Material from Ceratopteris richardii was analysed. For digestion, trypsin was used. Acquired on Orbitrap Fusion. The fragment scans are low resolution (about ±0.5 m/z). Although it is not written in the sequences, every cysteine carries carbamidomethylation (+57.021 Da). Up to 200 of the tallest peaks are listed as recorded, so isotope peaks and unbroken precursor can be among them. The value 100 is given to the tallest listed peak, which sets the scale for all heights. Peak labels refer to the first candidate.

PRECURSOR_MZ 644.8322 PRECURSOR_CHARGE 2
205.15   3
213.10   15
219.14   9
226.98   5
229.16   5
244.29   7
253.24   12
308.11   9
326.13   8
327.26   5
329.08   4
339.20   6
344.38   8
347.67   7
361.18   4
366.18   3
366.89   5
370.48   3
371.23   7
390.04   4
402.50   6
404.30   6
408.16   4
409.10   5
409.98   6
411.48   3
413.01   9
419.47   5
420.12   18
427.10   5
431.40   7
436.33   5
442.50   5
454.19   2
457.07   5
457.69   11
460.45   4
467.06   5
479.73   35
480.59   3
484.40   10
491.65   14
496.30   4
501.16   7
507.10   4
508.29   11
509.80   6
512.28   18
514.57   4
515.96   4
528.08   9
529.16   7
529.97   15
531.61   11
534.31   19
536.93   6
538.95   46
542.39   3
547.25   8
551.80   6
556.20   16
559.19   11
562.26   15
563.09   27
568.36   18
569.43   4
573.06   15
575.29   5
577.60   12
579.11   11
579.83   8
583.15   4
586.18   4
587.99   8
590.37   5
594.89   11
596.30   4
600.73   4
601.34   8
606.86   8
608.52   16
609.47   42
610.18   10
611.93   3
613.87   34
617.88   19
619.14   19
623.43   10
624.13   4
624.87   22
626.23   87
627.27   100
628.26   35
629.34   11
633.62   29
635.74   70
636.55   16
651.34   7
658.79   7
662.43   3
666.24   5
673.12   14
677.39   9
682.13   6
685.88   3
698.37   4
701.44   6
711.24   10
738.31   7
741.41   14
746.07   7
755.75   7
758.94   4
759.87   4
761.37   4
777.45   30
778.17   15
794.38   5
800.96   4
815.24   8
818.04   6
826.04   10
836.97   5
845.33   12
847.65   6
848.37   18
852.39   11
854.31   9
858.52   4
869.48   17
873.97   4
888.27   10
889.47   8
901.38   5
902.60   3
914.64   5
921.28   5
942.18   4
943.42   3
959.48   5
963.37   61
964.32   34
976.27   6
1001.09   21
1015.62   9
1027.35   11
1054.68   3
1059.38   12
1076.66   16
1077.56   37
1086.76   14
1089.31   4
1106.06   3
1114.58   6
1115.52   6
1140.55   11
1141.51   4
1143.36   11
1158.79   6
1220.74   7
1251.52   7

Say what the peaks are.
420.12 = y3 +MNR, 777.45 = y6 +DEI, 848.37 = y7 +A, 963.37 = y8 +D, 538.95 = y9^2 +I, 213.10 = b2 +VL, 326.13 = b3 +I, 512.28 = b5 +DA, 627.27 = b6 +D, 869.48 = b8 +EI, 1114.58 = b10 +MN, 308.11 = b3-18, 738.31 = b7-18, 635.74 = prec-18^2, 628.26 = b6 iso1, 964.32 = y8 iso1

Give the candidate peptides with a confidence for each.
VLIDADEIMNR (prob. 0.99)

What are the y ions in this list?
y3, y6, y7, y8 and y9.

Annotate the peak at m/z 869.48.
The m/z 869.48 peak is b8, meaning the first 8 residues (VLIDADEI), charge 1+.

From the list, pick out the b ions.
b2, b3, b5, b6, b8 and b10.